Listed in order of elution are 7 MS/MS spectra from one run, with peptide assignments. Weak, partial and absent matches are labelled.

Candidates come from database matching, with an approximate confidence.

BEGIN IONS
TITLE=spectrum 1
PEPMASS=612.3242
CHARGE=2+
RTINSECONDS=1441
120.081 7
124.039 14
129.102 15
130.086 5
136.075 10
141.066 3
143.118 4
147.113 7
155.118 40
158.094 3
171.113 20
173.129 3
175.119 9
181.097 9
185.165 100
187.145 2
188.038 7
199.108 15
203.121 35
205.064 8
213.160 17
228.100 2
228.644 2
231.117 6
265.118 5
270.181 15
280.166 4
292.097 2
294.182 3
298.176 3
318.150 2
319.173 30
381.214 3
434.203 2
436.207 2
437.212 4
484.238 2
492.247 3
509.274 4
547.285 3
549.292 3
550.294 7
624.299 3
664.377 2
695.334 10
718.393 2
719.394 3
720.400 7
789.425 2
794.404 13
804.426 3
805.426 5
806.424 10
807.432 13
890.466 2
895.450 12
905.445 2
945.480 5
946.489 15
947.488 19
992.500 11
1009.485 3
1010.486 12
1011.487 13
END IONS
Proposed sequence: VIGM(+15.99)SGLLDGSR via the M+3 peak (confidence 99%)
Molecular formula: C50H89N15O18S; Bonds covered: 7 of 11
Peak labels: 158.094 y1-NH3; 175.119 y1; 185.165 a2; 213.160 b2; 270.181 b3; 292.097 int(GM(+15.99)S); 318.150 int(IGM(+15.99)); 319.173 y3; 434.203 y4; 547.285 y5; 804.426 y8; 805.426 y8 M+1; 806.424 y8 M+2; 807.432 y8 M+3

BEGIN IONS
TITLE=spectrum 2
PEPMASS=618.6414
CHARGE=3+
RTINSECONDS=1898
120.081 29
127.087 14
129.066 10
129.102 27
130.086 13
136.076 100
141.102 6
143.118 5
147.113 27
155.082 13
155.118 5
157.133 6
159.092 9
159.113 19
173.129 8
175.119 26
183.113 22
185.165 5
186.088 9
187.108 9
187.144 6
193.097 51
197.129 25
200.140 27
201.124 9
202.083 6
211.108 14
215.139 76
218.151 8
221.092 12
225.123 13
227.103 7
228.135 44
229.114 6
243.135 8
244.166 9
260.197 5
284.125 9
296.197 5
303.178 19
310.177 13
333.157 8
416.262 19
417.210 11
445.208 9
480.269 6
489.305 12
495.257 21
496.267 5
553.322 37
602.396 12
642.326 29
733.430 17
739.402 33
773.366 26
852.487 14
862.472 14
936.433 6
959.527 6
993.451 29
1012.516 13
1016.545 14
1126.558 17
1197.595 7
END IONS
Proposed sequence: INLN(+0.98)SNANC(+57.02)LWHIQR (confidence 55%); else INLNSN(+0.98)ANC(+57.02)LWHIQR (confidence 35%)
Protein's organism: Gallus gallus
Peak labels for the first candidate: 159.092 Imm-W; 175.119 y1; 200.140 a2; 211.108 b2-NH3; 228.135 b2; 303.178 y2; 416.262 y3; 553.322 y4; 739.402 y5; 852.487 y6; 1012.516 y7; 1126.558 y8; 1197.595 y9

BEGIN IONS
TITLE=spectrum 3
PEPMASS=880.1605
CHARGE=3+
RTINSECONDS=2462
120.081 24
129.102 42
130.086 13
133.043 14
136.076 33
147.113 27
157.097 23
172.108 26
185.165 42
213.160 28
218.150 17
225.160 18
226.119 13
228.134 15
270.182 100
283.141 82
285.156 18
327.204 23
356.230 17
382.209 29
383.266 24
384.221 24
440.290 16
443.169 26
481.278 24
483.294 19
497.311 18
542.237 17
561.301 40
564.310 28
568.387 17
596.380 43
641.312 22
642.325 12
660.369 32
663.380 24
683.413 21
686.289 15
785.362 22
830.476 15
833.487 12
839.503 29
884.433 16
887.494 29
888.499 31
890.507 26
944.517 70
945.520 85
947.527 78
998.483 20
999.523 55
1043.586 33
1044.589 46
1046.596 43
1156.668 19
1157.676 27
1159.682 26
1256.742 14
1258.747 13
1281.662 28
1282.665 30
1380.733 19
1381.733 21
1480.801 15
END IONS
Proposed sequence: GVLLGGVSGVC(+57.02)PGQVVIVGGGIVGTNAAK via the M+3 peak (confidence 99%)
Molecular formula: C115H199N33O35S; Bonds covered: 20 of 28
Peak labels: 129.102 a2; 130.086 y1-NH3; 133.043 Imm-C(cam); 147.113 y1; 157.097 b2; 218.150 y2; 228.134 int(LGG); 270.182 b3; 283.141 int(PGQ); 285.156 int(GQV); 327.204 int(QVV); 382.209 int(PGQV); 383.266 b4; 440.290 b5; 443.169 int(C(+57.02)PGQ); 481.278 int(PGQVV); 497.311 b6; 561.301 y6; 568.387 a7; 596.380 b7; 660.369 y7; 683.413 b8; 830.476 y9; 839.503 b10; 887.494 y10; 888.499 y10 M+1; 944.517 y11; 945.520 y11 M+1; 999.523 b11; 1043.586 y12; 1044.589 y12 M+1; 1156.668 y13; 1157.676 y13 M+1; 1281.662 b14; 1282.665 b14 M+1; 1380.733 b15; 1381.733 b15 M+1

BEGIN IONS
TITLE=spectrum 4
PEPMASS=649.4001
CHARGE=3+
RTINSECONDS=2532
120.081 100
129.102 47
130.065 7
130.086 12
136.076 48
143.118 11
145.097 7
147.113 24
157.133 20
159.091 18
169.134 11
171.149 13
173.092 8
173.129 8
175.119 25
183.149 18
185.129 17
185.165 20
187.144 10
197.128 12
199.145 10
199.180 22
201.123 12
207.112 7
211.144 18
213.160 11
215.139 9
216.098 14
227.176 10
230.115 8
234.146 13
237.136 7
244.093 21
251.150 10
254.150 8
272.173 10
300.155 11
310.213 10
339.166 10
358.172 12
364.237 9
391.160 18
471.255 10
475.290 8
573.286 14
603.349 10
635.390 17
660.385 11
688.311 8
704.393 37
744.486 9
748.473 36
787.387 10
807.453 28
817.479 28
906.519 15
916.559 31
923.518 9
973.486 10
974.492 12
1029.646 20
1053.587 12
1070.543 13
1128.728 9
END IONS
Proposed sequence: ATVLLHLPALVITQQISK via the M+1 peak (confidence 99%)
Molecular formula: C90H157N23O24; Bonds covered: 11 of 17
Peak labels: 129.102 y1-H2O; 130.086 y1-NH3; 145.097 a2; 147.113 y1; 173.092 b2; 234.146 y2; 254.150 b3-H2O; 358.172 int(TQQ); 364.237 int(LLH); 471.255 int(ITQQ); 475.290 y4; 603.349 y5; 635.390 b6; 704.393 y6; 748.473 b7; 817.479 y7; 916.559 b9; 1029.646 b10; 1128.728 b11

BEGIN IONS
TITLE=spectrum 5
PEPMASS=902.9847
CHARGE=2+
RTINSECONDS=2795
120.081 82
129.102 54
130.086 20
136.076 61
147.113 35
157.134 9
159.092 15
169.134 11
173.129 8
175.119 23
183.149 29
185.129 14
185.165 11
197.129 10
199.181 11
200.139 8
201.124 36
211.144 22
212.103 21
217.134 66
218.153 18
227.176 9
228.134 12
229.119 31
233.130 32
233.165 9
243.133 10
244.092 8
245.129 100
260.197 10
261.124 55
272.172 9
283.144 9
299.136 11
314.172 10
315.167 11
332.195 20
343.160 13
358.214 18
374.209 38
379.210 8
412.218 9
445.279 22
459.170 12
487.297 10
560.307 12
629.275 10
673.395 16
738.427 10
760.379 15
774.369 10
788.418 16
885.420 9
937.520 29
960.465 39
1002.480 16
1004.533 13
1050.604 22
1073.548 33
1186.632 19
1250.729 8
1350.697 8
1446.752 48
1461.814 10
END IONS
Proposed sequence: FPIPYILGDDLDLNAK via the M+1 peak (confidence 99%)
Molecular formula: C85H130N18O25; Bonds covered: 12 of 15; Protein's organism: Gallus gallus
Peak labels: 120.081 Imm-F; 129.102 y1-H2O; 130.086 y1-NH3; 136.076 Imm-Y; 147.113 y1; 183.149 int(PI-CO); 199.181 int(IL-CO); 200.139 y2-H2O; 201.124 y2-NH3; 211.144 int(PI); 217.134 a2; 218.153 y2; 227.176 int(IL); 228.134 int(LN); 229.119 int(DL); 233.130 int(PY-CO); 245.129 b2; 261.124 int(PY); 315.167 y3-NH3; 332.195 y3; 343.160 int(DLN); 358.214 b3; 374.209 int(IPY); 445.279 y4; 459.170 int(DDLD); 487.297 int(IPYI); 560.307 y5; 673.395 y6; 788.418 y7; 885.420 y8-H2O; 960.465 y9; 1073.548 y10; 1186.632 y11; 1446.752 y13

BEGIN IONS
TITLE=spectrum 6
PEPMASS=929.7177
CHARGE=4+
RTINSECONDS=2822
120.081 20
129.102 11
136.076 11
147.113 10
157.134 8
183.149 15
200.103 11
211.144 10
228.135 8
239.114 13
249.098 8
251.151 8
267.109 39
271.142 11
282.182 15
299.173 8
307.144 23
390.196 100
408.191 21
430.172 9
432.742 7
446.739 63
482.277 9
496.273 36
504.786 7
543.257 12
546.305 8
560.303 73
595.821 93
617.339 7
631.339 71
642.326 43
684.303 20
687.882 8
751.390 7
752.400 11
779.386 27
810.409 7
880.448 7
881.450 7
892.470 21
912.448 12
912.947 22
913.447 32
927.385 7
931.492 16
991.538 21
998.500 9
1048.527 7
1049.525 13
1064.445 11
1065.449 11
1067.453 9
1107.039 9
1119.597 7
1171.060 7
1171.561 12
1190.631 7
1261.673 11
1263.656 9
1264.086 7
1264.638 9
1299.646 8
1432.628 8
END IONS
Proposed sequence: HEYLVHLVQAAIEDTGLPIALHLDHGADFETC(+57.02)K via the M+3 peak (confidence 99%)
Molecular formula: C166H254N44O51S; Bonds covered: 19 of 32
Peak labels: 120.081 Imm-F; 129.102 y1-H2O; 136.076 Imm-Y; 147.113 y1; 183.149 int(LP-CO); 200.103 int(QA); 211.144 int(LP); 228.135 int(VQ); 239.114 a2; 249.098 b2-H2O; 251.151 int(HL); 267.109 b2; 271.142 int(QAA); 282.182 int(PIA); 299.173 int(VQA); 307.144 y2; 390.196 b6^2; 408.191 y3; 430.172 b3; 446.739 b7^2; 496.273 b8^2; 543.257 b4; 560.303 b9^2; 595.821 b10^2; 631.339 b11^2; 642.326 b5; 684.303 y5; 687.882 b12^2; 751.390 a6; 752.400 b13^2; 779.386 b6; 892.470 b7; 912.448 y16^2; 912.947 y16^2 M+1; 913.447 y16^2 M+2; 927.385 y8; 991.538 b8; 1064.445 y9; 1065.449 y9 M+1; 1119.597 b9; 1190.631 b10; 1261.673 b11

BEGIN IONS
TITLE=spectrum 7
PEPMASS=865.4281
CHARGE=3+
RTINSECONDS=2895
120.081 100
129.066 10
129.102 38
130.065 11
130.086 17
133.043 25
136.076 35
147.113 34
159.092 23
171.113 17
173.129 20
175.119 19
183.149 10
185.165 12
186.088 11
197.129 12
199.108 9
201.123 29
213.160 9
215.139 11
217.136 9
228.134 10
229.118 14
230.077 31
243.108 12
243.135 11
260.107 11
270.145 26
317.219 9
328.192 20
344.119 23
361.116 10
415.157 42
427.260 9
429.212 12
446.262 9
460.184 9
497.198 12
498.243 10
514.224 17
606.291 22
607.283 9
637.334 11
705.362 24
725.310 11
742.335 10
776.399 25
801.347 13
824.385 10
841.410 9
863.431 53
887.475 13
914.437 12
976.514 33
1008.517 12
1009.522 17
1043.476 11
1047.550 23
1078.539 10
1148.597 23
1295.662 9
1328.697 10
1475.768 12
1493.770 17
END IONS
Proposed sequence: DNNAVDIVVC(+57.02)PTFTALSAVC(+57.02)EAVK via the M+1 peak (confidence 99%)
Molecular formula: C111H181N29O38S2; Bonds covered: 18 of 23
Peak labels: 120.081 Imm-F; 129.102 y1-H2O; 130.086 y1-NH3; 133.043 Imm-C(cam); 147.113 y1; 171.113 int(AV); 173.129 int(LS-CO); 185.165 int(IV-CO); 186.088 int(NA); 199.108 int(PT); 201.123 int(LS); 213.160 int(IV); 229.118 int(DI); 230.077 b2; 260.107 int(VC(+57.02)); 317.219 y3; 344.119 b3; 361.116 int(C(+57.02)EA); 415.157 b4; 446.262 y4; 460.184 int(AVC(+57.02)E); 497.198 b5-NH3; 514.224 b5; 606.291 y5; 705.362 y6; 725.310 b7-NH3; 742.335 b7; 776.399 y7; 824.385 b8-NH3; 841.410 b8; 863.431 y8; 976.514 y9; 1047.550 y10; 1148.597 y11; 1295.662 y12; 1475.768 y14-H2O; 1493.770 y14

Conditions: The protease used was trypsin. Mass spectrometer Q Exactive HF, fragmentation HCD.